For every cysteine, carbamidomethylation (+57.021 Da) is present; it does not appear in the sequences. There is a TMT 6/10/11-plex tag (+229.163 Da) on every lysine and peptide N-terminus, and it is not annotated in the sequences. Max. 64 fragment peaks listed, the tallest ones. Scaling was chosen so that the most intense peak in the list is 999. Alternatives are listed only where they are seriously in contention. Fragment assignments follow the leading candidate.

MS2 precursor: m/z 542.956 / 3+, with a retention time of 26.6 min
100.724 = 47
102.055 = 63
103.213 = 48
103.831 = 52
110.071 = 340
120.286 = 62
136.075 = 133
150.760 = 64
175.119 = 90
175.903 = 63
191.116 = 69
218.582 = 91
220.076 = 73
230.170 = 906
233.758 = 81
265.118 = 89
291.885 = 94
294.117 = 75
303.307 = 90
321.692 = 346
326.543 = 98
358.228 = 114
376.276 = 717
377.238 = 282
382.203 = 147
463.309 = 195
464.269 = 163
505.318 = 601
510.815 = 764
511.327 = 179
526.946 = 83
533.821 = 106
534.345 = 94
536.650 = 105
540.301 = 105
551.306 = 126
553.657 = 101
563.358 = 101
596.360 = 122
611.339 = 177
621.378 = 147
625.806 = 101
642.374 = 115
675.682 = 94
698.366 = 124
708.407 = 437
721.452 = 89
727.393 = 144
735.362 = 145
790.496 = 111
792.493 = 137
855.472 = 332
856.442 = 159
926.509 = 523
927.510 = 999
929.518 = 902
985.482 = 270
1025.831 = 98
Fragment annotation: 102.055: E immonium, 110.071: H immonium, 136.075: Y immonium, 230.170: tag ion, 321.692: y3++, 376.276: y1, 377.238: b1, 505.318: y2, 540.301: b2, 611.339: b3, 642.374: y3, 698.366: b4, 856.442: b6, 985.482: b7
Interpretation: FYASTGEHEK
Confidence: 99%
Modified residues: only the fixed ones | Explained intensity: 36% | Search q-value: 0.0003 | Species: Felis catus | Measured neutral mass: 1625.846 Da | Order not fixed by the main ion series: T5-G6

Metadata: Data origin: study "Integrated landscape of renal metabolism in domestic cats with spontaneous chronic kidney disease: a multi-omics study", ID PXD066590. Sample origin: Felis catus. Sample conditions: material: kidney medulla. Proteins were subjected to digestion with trypsin. Which instrument? Orbitrap Fusion Lumos.